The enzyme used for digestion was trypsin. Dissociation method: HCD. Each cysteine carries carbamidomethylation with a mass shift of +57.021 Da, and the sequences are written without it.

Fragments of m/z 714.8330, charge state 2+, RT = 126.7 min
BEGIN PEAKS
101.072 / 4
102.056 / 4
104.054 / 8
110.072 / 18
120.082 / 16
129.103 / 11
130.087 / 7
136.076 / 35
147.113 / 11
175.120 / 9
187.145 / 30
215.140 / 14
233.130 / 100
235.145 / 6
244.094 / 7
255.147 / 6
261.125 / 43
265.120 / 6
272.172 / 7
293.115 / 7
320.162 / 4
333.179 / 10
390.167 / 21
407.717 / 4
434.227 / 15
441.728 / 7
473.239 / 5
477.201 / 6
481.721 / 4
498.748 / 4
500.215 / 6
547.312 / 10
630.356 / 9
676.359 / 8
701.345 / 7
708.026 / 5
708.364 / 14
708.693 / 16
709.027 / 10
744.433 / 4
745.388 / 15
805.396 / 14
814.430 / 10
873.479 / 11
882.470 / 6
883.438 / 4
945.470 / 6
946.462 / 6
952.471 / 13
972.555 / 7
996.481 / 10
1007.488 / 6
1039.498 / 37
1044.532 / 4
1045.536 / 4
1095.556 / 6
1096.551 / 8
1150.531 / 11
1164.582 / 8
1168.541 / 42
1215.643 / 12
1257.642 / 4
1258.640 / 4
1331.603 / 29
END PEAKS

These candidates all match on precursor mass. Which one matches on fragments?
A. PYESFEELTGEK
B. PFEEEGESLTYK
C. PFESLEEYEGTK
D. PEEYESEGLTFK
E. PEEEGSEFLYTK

Answer: A
Match counts for b and y ions: 13 for A, 2 for B, 3 for C, 2 for D and 2 for E.

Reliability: 99%
Fragment matches: 147.113 y1+ | 333.179 y3+ | 434.227 y4+ | 547.312 y5+ | 676.359 y6+ | 805.396 y7+ | 952.471 y8+ | 1039.498 y9+ | 1168.541 y10+ | 1331.603 y11+ | 261.125 b2+ | 390.167 b3+ | 477.201 b4+ | 129.103 y1-H2O+ | 130.087 y1-NH3+ | 1150.531 y10-H2O+ | 233.130 a2+ | 187.145 LT-CO internal | 215.140 LT internal | 265.120 YE-CO internal | 293.115 YE internal | 102.056 Imm-E | 120.082 Imm-F | 136.076 Imm-Y